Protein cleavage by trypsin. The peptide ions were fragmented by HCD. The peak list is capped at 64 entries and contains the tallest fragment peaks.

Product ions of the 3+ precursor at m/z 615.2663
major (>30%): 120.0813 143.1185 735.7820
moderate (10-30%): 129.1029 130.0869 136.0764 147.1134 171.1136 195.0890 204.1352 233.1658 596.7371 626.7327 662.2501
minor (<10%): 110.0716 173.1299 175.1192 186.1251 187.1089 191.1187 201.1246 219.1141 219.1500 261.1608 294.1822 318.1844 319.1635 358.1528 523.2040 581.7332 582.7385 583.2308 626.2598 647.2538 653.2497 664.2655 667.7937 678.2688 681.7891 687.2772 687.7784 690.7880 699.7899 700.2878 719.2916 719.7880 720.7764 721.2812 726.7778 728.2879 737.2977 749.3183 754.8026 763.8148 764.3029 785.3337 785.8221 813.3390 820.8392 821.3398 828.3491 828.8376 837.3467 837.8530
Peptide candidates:
  AVFASGSPFPSFEYDGK plus a calcium ion in place of two protons (+37.947 Da), site not determined (prob. 0.40)
  anything else (prob. 0.60)
Precursor neutral mass: 1842.777 Da
Peaks accounted for: 120.08 -> immonium F, 129.10 -> y(1)-H2O, 130.09 -> y(1)-NH3, 136.08 -> immonium Y, 143.12 -> a(2), 147.11 -> y(1), 171.11 -> b(2), 186.13 -> y(2)-H2O, 187.11 -> y(2)-NH3, 191.12 -> FA-CO internal, 204.14 -> y(2), 219.11 -> FA internal, 318.18 -> b(3), 319.16 -> y(3), 647.25 -> y(11)-H2O^2, 719.29 -> y(13)-H2O^2, 719.79 -> y(13)-NH3^2, 728.29 -> y(13)^2, 754.80 -> y(14)-H2O^2, 763.81 -> y(14)^2, 828.35 -> y(15)-H2O^2, 828.84 -> y(15)-NH3^2, 837.35 -> y(15)^2, 837.85 -> y(15)^2 isotope